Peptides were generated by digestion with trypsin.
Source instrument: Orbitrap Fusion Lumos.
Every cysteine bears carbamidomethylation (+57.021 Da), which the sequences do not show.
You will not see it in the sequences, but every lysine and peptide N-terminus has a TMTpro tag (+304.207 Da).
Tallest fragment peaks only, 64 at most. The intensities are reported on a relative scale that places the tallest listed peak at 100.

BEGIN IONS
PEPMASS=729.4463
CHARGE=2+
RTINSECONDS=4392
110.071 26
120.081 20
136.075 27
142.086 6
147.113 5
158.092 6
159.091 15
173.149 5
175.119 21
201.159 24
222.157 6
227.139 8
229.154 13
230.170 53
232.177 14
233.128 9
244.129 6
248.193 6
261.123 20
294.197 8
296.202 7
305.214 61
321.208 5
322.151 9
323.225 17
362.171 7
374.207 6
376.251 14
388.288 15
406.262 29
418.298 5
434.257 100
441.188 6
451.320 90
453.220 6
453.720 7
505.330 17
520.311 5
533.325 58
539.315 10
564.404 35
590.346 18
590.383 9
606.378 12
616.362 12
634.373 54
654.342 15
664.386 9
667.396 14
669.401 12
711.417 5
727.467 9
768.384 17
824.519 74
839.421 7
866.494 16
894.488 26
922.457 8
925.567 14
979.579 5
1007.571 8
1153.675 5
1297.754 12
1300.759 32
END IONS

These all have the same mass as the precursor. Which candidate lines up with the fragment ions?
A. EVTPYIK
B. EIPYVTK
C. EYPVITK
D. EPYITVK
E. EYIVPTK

EVTPYIK, labeled A. Looking at matched b and y ions, we get 10 for A, 3 for B, 3 for C, 3 for D and 3 for E.

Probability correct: 0.99
Explained peaks: b1 434.257 | y1 451.320 | y4 824.519 | cleaved tag 305.214 | b2 533.325 | b3 634.373 | y2 564.404 | a1 406.262 | imm Y 136.075 | b5 894.488 | internal-PY 261.123 | a2 505.330 | a5 866.494 | y5 925.567 | b3-H2O 616.362 | a3 606.378 | internal-PY-CO 233.128 | y3 727.467 | b6 1007.571 | internal-TPY 362.171 | internal-PYI 374.207 | a6 979.579